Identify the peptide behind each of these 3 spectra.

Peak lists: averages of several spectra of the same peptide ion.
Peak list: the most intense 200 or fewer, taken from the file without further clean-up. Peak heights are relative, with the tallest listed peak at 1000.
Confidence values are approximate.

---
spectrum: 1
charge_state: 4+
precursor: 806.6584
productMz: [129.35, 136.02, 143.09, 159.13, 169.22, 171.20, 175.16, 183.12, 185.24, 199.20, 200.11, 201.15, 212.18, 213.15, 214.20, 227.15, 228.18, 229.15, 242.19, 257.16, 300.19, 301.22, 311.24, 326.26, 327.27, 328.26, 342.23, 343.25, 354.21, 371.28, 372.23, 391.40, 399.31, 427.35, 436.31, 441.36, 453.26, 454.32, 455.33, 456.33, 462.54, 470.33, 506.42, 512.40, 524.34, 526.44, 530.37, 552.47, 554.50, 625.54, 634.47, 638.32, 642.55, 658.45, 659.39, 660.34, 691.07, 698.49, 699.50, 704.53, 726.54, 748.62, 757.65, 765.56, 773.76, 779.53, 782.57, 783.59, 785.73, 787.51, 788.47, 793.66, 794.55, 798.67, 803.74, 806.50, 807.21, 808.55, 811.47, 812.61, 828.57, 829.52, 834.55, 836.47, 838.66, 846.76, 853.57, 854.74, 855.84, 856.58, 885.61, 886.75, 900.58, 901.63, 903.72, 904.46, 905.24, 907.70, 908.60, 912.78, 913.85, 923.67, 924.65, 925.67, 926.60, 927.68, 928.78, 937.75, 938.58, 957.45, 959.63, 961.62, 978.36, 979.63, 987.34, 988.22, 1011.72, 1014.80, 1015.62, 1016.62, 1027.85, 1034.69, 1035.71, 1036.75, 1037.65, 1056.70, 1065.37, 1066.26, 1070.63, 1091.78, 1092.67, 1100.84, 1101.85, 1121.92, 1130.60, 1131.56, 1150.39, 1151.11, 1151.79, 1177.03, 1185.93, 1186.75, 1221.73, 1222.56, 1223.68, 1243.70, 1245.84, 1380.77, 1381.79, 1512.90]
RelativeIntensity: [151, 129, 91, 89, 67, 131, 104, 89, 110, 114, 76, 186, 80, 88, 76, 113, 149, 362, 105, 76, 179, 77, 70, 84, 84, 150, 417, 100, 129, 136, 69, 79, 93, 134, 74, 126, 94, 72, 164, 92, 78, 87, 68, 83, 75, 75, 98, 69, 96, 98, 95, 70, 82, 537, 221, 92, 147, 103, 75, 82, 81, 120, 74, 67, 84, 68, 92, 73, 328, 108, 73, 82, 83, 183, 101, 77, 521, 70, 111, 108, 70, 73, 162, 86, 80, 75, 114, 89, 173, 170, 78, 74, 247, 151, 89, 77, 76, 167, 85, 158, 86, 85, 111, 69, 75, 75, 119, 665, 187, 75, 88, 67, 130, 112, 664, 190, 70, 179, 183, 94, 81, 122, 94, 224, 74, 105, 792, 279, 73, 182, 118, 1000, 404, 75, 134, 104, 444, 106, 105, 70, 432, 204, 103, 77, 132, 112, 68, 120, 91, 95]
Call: LDILVNNAAVAGVVYSQ[Deamidated]DHLDDLEPREEK, firm, 99%
Bonds covered: 20 of 28
Fragment matches:
y5: 658.45
y6: 787.51
y7: 900.58
y8: 1015.62
y9: 1130.60
y10: 1243.70
y11: 1380.77
y15^2: 937.75
y16^2: 987.34
y18^2: 1065.37
y19^2: 1100.84
y20^2: 1150.39
y21^2: 1185.93
y22^2: 1221.73
b2: 229.15
b3: 342.23
b4: 455.33
b5: 554.50
b7: 782.57
b8: 853.57
b9: 924.65
b12: 1151.79
b15: 1512.90
b7-NH3: 765.56
a5: 526.44
a4 or b8^2: 427.35
Y immonium: 136.02
y5 M+1: 659.39
y7 M+1: 901.63
b9 M+1: 925.67
y8 M+1: 1016.62
y9 M+1: 1131.56
y11 M+1: 1381.79

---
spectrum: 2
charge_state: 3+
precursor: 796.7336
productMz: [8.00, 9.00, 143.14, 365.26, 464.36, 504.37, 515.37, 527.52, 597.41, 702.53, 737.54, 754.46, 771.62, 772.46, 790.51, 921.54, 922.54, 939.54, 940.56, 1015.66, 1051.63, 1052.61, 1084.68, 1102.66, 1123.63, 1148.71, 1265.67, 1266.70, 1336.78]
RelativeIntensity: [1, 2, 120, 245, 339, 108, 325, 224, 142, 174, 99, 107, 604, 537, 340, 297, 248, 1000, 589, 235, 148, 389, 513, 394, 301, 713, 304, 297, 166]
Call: LHNVMDTQIAYSLIQEQEQK, good, 90%
Bonds covered: 7 of 19
Fragment matches:
y8: 1015.66
y9: 1102.66
y10: 1265.67
y11: 1336.78
b3: 365.26
b4: 464.36
b8: 939.54
b9: 1052.61
b10: 1123.63
y4-NH3: 515.37
y9-H2O: 1084.68
b8-H2O: 921.54
precursor-H2O^3: 790.51
b8 M+1: 940.56
y10 M+1: 1266.70

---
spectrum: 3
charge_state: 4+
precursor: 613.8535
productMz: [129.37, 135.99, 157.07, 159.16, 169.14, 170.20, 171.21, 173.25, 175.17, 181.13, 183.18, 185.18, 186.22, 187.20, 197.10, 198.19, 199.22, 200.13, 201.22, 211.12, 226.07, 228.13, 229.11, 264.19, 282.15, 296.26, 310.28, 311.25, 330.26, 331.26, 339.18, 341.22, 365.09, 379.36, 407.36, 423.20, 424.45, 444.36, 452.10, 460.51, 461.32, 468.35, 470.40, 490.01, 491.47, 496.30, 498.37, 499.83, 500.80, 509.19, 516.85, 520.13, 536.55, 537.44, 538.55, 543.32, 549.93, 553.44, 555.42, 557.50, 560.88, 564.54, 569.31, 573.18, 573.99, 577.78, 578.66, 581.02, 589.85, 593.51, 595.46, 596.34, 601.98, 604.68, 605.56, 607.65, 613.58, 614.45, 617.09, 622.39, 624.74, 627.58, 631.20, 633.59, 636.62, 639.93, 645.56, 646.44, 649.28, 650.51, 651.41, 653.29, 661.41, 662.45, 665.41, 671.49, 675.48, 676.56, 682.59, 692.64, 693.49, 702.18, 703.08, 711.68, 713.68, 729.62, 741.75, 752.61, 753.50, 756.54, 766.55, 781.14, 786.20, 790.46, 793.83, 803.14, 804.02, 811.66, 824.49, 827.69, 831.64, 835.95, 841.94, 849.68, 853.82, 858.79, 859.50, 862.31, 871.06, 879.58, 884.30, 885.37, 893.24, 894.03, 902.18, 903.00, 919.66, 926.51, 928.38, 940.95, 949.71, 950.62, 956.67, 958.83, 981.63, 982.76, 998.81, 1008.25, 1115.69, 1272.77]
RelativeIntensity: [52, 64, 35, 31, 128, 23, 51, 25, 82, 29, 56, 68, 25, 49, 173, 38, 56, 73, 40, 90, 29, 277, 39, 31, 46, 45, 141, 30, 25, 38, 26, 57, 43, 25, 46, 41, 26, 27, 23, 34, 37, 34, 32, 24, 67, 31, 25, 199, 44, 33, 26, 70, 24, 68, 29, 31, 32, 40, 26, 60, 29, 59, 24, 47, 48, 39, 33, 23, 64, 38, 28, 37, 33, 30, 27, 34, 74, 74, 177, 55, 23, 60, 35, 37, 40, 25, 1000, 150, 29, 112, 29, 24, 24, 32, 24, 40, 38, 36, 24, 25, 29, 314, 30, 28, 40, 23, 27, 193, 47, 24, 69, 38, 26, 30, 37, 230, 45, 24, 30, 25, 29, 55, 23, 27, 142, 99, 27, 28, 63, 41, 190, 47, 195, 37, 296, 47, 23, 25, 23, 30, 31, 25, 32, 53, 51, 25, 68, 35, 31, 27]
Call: LNLPVLPTTTIGSFPQTVELRR, firm, 99%
Bonds covered: 14 of 21
Fragment matches:
y1: 175.17
y2: 331.26
y3: 444.36
y8^2: 499.83
y10^2: 617.09
y11^2: 645.56
y12^2: 702.18
y13^2: 752.61
y14^2: 803.14
y15^2: 853.82
y16^2: 902.18
b2: 228.13
b3: 341.22
b5: 537.44
b6: 650.51
y16-H2O^2: 893.24
b2-NH3: 211.12
b5 M+1: 538.55
b6 M+1: 651.41

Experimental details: Taxon: Zea mays. Fragmentation by HCD. Expect fragment mass errors of up to 0.5 m/z.